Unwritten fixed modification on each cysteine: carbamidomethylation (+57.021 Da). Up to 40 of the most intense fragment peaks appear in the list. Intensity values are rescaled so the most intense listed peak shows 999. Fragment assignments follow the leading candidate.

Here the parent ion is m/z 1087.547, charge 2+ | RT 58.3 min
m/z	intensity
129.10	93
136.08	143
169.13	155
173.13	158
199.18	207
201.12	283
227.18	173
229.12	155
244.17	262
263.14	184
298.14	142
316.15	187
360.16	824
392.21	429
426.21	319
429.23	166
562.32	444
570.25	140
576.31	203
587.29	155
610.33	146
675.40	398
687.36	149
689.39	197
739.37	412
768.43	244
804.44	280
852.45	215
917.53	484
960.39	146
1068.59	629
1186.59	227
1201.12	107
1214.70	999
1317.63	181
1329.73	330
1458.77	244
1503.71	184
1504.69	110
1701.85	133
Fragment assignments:
* 392.21 = y4
* 562.32 = y6
* 675.40 = y7
* 804.44 = y8
* 917.53 = y9
* 1214.70 = y12
* 1329.73 = y13
* 1458.77 = y14
* 1701.85 = y16
* 360.16 = b3
* 587.29 = b5
* 129.10 = y1-H2O
* 570.25 = b5-NH3
* 173.13 = int TV-CO
* 201.12 = int TV
* 229.12 = int DL
Candidates, best first:
* LMDLNEEDPTVLELGITGSK (0.98)
Molecular formula: C93H156N22O35S | Calculated monoisotopic mass: 2173.0824 Da | Matched intensity: 52% | Precursor neutral mass: 2173.079 Da | Order not shown by the fragments: L1-D3, P9-V11, G15-I16, T17-K20

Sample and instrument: Organism(s): Homo sapiens. Fragmentation type: HCD.